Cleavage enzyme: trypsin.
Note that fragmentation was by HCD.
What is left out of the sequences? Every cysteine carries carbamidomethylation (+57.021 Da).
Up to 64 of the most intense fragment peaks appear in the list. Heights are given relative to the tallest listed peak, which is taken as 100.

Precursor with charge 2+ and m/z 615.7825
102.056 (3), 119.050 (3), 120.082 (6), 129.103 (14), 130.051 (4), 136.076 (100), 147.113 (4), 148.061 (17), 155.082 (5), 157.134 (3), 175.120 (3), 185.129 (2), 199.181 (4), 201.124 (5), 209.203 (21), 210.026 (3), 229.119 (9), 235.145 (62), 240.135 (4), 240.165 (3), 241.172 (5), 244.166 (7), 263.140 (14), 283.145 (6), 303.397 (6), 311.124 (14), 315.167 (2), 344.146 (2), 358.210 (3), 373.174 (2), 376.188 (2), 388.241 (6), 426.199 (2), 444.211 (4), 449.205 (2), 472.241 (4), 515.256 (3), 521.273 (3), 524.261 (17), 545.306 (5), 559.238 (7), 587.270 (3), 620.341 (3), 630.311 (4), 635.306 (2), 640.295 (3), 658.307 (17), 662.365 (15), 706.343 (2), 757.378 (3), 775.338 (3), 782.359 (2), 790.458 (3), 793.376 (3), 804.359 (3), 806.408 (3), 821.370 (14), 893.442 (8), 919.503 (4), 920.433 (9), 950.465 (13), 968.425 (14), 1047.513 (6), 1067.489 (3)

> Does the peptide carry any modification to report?
Modifications to report: none.

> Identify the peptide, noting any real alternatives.
- YVADKEDVYE (confident)

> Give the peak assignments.
Imm-Y 136.076, a2 235.145, y1 148.061, b2 263.140, y2 311.124, b7 821.370, y8 968.425, b8 920.433, y1-H2O 130.051, internal-KEDV 472.241, internal-ADKE 444.211, Imm-E 102.056, y9 1067.489, a7 793.376, y6 782.359, internal-ADK 315.167, internal-DKE 373.174, internal-EDV 344.146, b4 449.205, b6 706.343
Another precursor seems to contribute: LAPGSGEVYNPK (2+), giving y1 147.113, b2 185.129, y2 244.166, y3 358.210, y4 521.273, y5 620.341, y7 806.408, y8 893.442, y9 950.465, y10 1047.513